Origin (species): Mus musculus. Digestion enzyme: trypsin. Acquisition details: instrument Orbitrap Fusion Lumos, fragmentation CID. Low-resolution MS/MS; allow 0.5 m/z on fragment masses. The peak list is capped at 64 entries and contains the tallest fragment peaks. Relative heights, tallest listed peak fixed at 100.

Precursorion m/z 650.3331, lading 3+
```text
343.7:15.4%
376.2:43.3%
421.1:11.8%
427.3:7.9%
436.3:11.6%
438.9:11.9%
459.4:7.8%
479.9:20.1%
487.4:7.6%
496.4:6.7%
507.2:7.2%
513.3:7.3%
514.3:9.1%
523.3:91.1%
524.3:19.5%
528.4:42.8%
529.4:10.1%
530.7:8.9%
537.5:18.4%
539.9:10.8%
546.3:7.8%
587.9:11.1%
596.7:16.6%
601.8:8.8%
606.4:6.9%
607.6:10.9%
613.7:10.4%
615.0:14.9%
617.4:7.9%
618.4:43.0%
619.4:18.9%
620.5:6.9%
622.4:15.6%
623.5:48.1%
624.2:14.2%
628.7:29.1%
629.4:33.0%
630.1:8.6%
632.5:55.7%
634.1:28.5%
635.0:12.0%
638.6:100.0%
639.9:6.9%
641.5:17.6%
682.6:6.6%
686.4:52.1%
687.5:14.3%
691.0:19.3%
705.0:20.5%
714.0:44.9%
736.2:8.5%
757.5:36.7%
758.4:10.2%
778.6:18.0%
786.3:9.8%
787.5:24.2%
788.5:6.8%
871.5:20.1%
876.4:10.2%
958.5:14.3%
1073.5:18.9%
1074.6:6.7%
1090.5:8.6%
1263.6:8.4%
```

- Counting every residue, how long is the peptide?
  Residues: 12.

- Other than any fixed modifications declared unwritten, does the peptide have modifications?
  Yes, it bears a TMT 6/10/11-plex tag on the N-terminus, oxidation to kynurenine on W9, oxidation on M11 and a TMT 6/10/11-plex tag on K12.

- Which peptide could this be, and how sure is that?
  - [+229.1629]-GLQTQNSDW[+3.9949]YM[+15.9949]K[+229.1629]: high, 90%

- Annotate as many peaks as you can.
  - 343.7: y(3)^2
- 376.2: y(1)
- 427.3: b(6)-H2O^2
- 436.3: b(6)^2
- 438.9: y(4)^2
- 479.9: b(7)^2
- 496.4: y(5)^2
- 523.3: y(2)
- 524.3: y(2) 13C
- 528.4: b(3) or b(8)-H2O^2
- 537.5: b(8)^2
- 539.9: y(6)^2
- 587.9: y(7)-H2O^2
- 596.7: y(7)^2
- 623.5: b(9)-H2O^2
- 629.4: b(4)
- 632.5: b(9)^2
- 686.4: y(3)
- 687.5: y(3) 13C
- 705.0: b(10)-H2O^2
- 714.0: b(10)^2
- 757.5: b(5)
- 758.4: b(5) 13C
- 787.5: b(11)^2
- 871.5: b(6)
- 876.4: y(4)
- 958.5: b(7)
- 1073.5: b(8)
- 1074.6: b(8) 13C
- 1263.6: b(9)

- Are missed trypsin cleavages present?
  Missed sites: 0.

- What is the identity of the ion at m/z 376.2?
  The m/z 376.2 peak is y(1), meaning the last residue (K), charge 1+.